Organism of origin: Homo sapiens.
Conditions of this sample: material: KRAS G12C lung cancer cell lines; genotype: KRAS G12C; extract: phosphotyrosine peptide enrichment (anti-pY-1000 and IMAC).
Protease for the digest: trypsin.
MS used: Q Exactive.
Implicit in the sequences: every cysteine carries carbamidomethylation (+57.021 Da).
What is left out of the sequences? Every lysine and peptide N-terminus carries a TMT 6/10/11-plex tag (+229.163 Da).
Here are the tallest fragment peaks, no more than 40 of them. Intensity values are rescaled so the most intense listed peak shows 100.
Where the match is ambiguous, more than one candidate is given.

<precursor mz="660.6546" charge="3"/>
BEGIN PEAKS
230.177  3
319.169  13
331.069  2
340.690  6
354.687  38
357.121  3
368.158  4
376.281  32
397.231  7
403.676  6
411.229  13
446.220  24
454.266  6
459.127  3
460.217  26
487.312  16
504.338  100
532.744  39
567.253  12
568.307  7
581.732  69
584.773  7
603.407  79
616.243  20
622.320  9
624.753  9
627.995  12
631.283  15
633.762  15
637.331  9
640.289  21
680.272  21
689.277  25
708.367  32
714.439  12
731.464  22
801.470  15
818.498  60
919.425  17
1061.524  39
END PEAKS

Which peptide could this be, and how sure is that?
SHNS[+79.9663]ALY[+79.9663]SQVQK, confident, 98%

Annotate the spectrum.
* 319.169 = b4-H3PO4++
* 331.069 = internal-Y[+79.9663]S
* 354.687 = b5-H3PO4++
* 357.121 = internal-LY[+79.9663]
* 368.158 = b4++
* 376.281 = y1
* 403.676 = b5++
* 411.229 = b6-H3PO4++
* 454.266 = b2
* 459.127 = internal-Y[+79.9663]SQ
* 460.217 = b6++
* 487.312 = y2-NH3
* 504.338 = y2
* 532.744 = b7-H3PO4++
* 568.307 = b3
* 581.732 = b7++
* 603.407 = y3
* 616.243 = b8-H2O++
* 627.995 = prec-H3PO4+++
* 637.331 = b4-H3PO4
* 640.289 = b9-H3PO4++
* 680.272 = b9-H2O++
* 689.277 = b9++
* 708.367 = b5-H3PO4
* 714.439 = y4-NH3
* 731.464 = y4
* 801.470 = y5-NH3
* 818.498 = y5
* 919.425 = b6
* 1061.524 = y6

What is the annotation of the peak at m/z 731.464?
The peak at m/z 731.464 is the ion y4, which here means the last 4 residues (QVQK), charge 1+.